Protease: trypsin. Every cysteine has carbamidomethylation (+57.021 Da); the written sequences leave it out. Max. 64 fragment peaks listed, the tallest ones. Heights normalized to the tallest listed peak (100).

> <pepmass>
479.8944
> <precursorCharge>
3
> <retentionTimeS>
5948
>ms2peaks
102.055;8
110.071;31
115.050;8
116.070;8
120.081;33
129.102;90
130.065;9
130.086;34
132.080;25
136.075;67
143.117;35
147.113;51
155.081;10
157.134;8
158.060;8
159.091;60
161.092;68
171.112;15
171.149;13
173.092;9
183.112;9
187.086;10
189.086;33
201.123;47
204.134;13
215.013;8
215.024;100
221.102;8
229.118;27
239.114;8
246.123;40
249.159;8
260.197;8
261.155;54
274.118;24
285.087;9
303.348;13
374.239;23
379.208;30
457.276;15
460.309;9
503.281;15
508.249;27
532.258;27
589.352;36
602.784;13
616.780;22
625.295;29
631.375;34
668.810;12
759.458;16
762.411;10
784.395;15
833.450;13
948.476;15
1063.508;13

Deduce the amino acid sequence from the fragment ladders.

Precursor m/z 479.8944, charge 3+, neutral mass 1436.661 Da.

y-ion ladder, read starting at the C-terminus, from H2O plus a proton (19.018):
y1 147.113: +128.095 = K
y2 204.134: +57.021 = G
y3 261.155: +57.021 = G
y4 374.239: +113.084 = L/I
y5 503.281: +129.042 = E
y6 631.375: +128.094 = K
y7 762.411: +131.036 = M
y8 833.450: +71.039 = A
y9 948.476: +115.026 = D
y10 1063.508: +115.032 = D
Delta mass, final y ion to intact peptide (MH+): 374.16 = an unresolved gap

Together the steps give <374.16>DDAMKELGGK, with each open stretch written as its mass. Leu and Ile weigh the same, so both are written L.

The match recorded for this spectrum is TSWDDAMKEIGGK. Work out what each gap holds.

374.16: TSW, 374.159 by calculation
Calculated mass 1436.661 Da; observed 1436.661 Da.

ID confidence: 99%
Peak assignments: 129.10 y1-H2O; 161.09 a2; 159.09 immonium W; 261.16 y3; 147.11 y1; 631.38 y6; 130.09 y1-NH3; 189.09 b2; 625.30 y11^2+; 532.26 y10^2+; 374.24 y4; 616.78 y11-NH3^2+; 948.48 y9; 503.28 y5; 204.13 y2; 1063.51 y10; 833.45 y8; 668.81 y12^2+; 762.41 y7; 102.06 immonium E